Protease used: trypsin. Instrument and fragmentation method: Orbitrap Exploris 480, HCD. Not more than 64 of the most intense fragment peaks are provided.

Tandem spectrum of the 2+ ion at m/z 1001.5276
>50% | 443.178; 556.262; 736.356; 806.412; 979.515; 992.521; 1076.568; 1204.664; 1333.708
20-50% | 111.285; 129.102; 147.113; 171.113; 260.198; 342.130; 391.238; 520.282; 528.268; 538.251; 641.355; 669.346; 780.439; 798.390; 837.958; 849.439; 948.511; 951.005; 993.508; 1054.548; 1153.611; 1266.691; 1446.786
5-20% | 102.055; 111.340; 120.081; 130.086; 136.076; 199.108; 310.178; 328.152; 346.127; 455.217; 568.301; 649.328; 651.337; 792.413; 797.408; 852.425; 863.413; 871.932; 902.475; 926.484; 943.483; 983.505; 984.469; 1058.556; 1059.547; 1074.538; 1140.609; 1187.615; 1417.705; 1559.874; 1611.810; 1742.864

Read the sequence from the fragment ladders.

A neutral mass of 2001.041 Da follows from the precursor at m/z 1001.5276 with charge 2+.

Here is the y series, read from the C-terminus and starting from water plus a proton (19.018):
y1 147.113: +128.095 = K
y2 260.198: +113.085 = L/I
y3 391.238: +131.040 = M
y4 520.282: +129.044 = E
y5 649.328: +129.046 = E
y6 736.356: +87.028 = S
y7 849.439: +113.083 = L/I
y8 948.511: +99.072 = V
y9 1076.568: +128.057 = Q
y10 1204.664: +128.096 = K
y11 1333.708: +129.044 = E
y12 1446.786: +113.078 = L/I
y13 1559.874: +113.088 = L/I
Subtract the last y ion from the whole peptide (MH+): 442.17 = a gap that this step does not resolve

Here is the b series, read from the N-terminus and starting from a proton (1.007):
b2 199.108: +198.101 = possibly P + T
b3 328.152: +129.044 = E
b4 443.178: +115.026 = D
b5 556.262: +113.084 = L/I
b6 669.346: +113.084 = L/I
b7 798.390: +129.044 = E
b8 926.484: +128.094 = K
b9 1054.548: +128.064 = Q
b10 1153.611: +99.063 = V
b11 1266.691: +113.080 = L/I
b ion 1611.810: +345.119 = a gap that this step does not resolve
b ion 1742.864: +131.054 = M
Gap from the last b ion to MH+ - H2O: 241.17 = possibly K + L/I

Result: [198.101 Da]EDLLEKQVLSEEMLK, incomplete where a mass is shown. I and L are not distinguished.

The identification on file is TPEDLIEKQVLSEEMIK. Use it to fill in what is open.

198.101: TP, 198.100 by calculation
The peptide's calculated mass is 2001.034 Da.

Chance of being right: 0.99
What each peak is:
ion	m/z
Imm-E	102.055
y1-H2O+	129.102
y1-NH3+	130.086
y1+	147.113
a2+	171.113
b2+	199.108
y2+	260.198
b3+	328.152
int. PED	342.130
int. SEE	346.127
y3+	391.238
b4+	443.178
int. PEDL	455.217
y4+	520.282
a5+	528.268
b5-H2O+	538.251
b5+	556.262
b10-H2O++	568.301
a6+	641.355
y5+	649.328
b6-H2O+	651.337
b6+	669.346
y6+	736.356
y13++	780.439
b14-H2O++	797.408
b7+	798.390
b14++	806.412
y14++	837.958
y7+	849.439
b15-NH3++	863.413
b15++	871.932
y15++	902.475
b8+	926.484
y8+	948.511
y16++	951.005
p-H2O++	992.521
b9+	1054.548
y9-H2O+	1058.556
y9-NH3+	1059.547
y9+	1076.568
b10+	1153.611
y10+	1204.664
b11+	1266.691
y11+	1333.708
y12+	1446.786
y13+	1559.874
b14+	1611.810
b15+	1742.864